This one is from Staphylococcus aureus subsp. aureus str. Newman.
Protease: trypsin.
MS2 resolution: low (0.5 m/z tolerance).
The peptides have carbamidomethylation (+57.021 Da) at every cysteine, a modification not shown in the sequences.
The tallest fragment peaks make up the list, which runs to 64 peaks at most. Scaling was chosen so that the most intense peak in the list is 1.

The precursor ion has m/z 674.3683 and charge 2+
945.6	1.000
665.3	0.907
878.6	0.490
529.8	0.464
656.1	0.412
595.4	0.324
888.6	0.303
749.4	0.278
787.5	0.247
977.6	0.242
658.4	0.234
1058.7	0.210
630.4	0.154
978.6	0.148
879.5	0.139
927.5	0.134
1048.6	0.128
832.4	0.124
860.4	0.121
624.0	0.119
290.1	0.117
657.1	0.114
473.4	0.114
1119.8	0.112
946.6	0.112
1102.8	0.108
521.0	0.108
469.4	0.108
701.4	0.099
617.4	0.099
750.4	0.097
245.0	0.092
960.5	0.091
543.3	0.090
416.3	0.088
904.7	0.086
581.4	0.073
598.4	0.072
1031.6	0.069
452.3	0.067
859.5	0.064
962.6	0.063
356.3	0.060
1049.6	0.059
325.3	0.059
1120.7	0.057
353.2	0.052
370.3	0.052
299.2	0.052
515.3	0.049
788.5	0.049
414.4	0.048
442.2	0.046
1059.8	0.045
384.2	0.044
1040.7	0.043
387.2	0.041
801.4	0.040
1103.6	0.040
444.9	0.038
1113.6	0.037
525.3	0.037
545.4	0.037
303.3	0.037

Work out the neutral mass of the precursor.
First m/z − 1.00728, then × 2: 1346.722 Da.

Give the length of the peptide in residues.
The peptide is 12 residues long.

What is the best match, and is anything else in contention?
TGMLGTEEIIKR
Confidence: high

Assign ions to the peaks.
y2 = 303.3; y3 = 416.3; y5 = 658.4; y6 = 787.5; y7 = 888.6; y7²⁺ = 444.9; y8 = 945.6; y8²⁺ = 473.4; y9 = 1058.7; y9²⁺ = 529.8; y10²⁺ = 595.4; y11²⁺ = 624.0; b3 = 290.1; y8-H2O = 927.5; y9-H2O = 1040.7; y9-H2O²⁺ = 521.0; b5-H2O = 442.2; b6-H2O = 543.3; b8-H2O = 801.4; prec-H2O²⁺ = 665.3; y6 isotope = 788.5; y8 isotope = 946.6; y9 isotope = 1059.8

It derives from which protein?
pyridoxal kinase (thiD, A0A0H3K777), residues 78 to 89.

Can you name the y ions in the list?
y2, y3, y5, y6, y7, y8, y9, y10 and y11.

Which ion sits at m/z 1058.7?
The ion y9 accounts for m/z 1058.7: the last 9 residues (LGTEEIIKR), charge 1+.